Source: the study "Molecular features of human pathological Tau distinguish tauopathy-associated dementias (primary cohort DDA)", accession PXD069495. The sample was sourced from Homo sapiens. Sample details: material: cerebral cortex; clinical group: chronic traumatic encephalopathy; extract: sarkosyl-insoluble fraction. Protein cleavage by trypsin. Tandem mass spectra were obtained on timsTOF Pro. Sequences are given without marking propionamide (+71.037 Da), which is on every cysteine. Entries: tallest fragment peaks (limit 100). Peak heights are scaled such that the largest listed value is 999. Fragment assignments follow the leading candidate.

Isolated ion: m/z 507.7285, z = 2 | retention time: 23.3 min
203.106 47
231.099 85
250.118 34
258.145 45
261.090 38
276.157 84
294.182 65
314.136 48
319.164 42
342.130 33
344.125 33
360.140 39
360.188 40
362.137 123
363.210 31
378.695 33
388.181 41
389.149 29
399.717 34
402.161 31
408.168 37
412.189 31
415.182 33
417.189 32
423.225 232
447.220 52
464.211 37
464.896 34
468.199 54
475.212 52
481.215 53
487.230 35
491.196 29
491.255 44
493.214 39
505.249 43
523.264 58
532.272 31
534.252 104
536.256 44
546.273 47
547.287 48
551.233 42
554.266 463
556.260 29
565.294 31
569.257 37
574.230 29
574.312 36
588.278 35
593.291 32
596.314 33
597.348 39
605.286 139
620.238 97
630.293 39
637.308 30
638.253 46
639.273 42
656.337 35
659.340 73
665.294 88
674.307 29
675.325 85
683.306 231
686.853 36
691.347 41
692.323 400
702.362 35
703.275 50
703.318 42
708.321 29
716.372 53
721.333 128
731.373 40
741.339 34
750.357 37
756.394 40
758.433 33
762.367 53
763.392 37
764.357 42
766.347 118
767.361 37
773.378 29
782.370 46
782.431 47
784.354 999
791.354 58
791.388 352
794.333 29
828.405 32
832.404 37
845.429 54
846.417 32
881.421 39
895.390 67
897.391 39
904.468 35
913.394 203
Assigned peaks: y2 (276.157), y3 (423.225), y4 (554.266), y5 (683.306), y6 (784.354), y7 (913.394), b2 (231.099), y2-H2O (258.145), y4-H2O (536.256), y5-H2O (665.294), y6-H2O (766.347), y7-H2O (895.390), b3-H2O (314.136), a2 (203.106), int(ETE-H2O) (342.130), int(ETE) (360.140), int(TEM) (362.137)
Top hit: TETEMFEK, probability 0.99
Modified residues: none
Share of listed intensity explained: 41%
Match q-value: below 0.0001
Neutral mass: 1013.442 Da
Residues the ladder does not order: E7-K8